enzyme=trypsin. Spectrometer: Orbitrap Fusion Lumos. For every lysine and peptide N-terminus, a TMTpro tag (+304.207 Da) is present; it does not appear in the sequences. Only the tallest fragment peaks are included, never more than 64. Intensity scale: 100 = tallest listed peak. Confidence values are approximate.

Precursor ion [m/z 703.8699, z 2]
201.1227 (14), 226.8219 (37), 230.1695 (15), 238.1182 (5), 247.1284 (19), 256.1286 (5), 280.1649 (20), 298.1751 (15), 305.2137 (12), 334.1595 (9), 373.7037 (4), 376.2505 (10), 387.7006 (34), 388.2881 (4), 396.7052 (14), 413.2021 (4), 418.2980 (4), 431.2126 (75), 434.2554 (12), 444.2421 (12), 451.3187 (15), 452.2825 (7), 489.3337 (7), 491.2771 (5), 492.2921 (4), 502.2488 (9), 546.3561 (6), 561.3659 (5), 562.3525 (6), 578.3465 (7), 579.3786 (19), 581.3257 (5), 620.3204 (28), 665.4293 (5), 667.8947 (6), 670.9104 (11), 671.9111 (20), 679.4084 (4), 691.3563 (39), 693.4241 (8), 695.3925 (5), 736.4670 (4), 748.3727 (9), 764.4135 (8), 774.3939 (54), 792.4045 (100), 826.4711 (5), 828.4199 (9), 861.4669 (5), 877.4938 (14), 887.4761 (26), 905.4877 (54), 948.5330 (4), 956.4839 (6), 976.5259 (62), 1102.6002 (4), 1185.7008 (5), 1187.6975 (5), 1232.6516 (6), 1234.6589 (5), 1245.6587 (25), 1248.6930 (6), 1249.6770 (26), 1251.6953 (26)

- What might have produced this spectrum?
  {"EGEATLAPSLD": "firm, 99%"}

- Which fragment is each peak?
  201.1227: internal SL
238.1182: internal APS-H2O
247.1284: y2
256.1286: internal APS
280.1649: internal PSL-H2O
298.1751: internal PSL
305.2137: whole tag
334.1595: y3
413.2021: y4-H2O
431.2126: y4
434.2554: b1
491.2771: b2
502.2488: y5
620.3204: b3
691.3563: b4
764.4135: a5
774.3939: b5-H2O
792.4045: b5
877.4938: a6
887.4761: b6-H2O
905.4877: b6
948.5330: a7
976.5259: b7

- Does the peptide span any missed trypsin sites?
  No missed cleavages.